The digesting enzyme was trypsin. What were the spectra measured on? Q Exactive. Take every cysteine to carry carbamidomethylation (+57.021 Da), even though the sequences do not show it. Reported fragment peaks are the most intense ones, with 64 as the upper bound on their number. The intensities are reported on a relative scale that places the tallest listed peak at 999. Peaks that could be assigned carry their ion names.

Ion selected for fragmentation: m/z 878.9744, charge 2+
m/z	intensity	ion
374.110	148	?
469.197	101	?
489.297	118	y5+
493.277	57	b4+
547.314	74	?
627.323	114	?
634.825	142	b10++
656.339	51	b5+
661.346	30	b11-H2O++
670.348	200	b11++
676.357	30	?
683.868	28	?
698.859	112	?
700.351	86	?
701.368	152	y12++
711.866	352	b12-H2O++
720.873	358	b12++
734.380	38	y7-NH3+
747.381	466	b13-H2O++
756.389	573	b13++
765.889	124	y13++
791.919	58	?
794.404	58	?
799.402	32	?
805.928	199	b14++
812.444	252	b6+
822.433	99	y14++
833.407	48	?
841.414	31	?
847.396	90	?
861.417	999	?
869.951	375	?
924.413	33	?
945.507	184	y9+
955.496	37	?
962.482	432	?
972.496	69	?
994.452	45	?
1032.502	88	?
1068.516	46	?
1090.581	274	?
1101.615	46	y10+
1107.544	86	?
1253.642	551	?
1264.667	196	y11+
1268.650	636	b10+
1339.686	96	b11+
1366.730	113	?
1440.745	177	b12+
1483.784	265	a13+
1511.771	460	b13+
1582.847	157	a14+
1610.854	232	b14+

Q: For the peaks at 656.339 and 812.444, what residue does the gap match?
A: That is a gap of 156.105, so it matches arginine (R) (residue mass 156.101).

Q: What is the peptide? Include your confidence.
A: ILEHYRPPFDATAVK, probability 99%